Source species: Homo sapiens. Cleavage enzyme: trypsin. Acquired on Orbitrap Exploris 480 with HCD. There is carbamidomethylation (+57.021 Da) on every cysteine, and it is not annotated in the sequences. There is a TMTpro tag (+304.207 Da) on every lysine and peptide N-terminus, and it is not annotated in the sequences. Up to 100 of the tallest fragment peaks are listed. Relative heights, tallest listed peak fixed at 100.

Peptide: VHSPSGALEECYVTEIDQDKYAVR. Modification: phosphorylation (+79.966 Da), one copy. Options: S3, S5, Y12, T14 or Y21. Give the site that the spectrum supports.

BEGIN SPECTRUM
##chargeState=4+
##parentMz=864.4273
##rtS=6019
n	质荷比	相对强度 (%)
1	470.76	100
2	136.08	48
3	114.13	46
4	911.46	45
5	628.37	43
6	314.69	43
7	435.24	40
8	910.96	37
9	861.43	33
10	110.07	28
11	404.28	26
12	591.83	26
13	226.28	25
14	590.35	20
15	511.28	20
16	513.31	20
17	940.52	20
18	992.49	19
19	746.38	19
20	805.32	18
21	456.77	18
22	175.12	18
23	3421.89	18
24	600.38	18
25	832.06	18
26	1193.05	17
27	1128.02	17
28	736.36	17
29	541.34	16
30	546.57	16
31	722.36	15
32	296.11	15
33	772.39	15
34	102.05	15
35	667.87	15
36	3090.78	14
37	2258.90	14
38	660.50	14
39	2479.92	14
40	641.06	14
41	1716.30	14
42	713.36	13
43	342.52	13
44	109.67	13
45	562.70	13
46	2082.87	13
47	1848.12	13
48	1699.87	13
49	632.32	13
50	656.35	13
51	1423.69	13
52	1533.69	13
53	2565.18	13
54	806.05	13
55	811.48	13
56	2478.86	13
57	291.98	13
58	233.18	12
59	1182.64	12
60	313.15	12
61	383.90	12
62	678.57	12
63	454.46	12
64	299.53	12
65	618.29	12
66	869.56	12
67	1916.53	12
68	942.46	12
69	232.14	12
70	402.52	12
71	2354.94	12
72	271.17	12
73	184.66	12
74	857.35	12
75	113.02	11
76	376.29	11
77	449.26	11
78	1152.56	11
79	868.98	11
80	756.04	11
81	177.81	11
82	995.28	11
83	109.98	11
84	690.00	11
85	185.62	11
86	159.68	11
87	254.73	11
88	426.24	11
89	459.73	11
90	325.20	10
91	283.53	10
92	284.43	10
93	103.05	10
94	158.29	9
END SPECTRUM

Localized to Y21: VHSPSGALEECYVTEIDQDKY(ph)AVR. Fits Y21, not T14: y(7)^2 at 632.32 and y(9)^2 at 746.38. On the basis of y(9)^2 at 746.38, y(11)^2 at 861.43 and y(12)^2 at 910.96, the site that fits is Y21, not Y12. Looking at b(6)^2 at 435.24, b(7)^2 at 470.76 and y(12)^2 at 910.96, the match is with Y21, not with S5.

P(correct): 0.99
Matched peaks: b(7)^2 470.76, Y immonium 136.08, y(12)^2+i 911.46, b(3) 628.37, b(3)^2 314.69, b(6)^2 435.24, y(12)^2 910.96, y(11)^2 861.43, H immonium 110.07, b(1) 404.28, b(9)^2 591.83, b(7) 940.52, y(13)^2 992.49, y(9)^2 746.38, y(1) 175.12, a(3) 600.38, y(15)-H2O^2 1128.02, b(11)^2 736.36, b(2) 541.34, E immonium 102.05, y(7)^2 632.32, b(10)^2 656.35, b(9) 1182.64, internal-PSGA 313.15, b(2)^2 271.17, a(1) 376.29, b(6)-H2O^2 426.24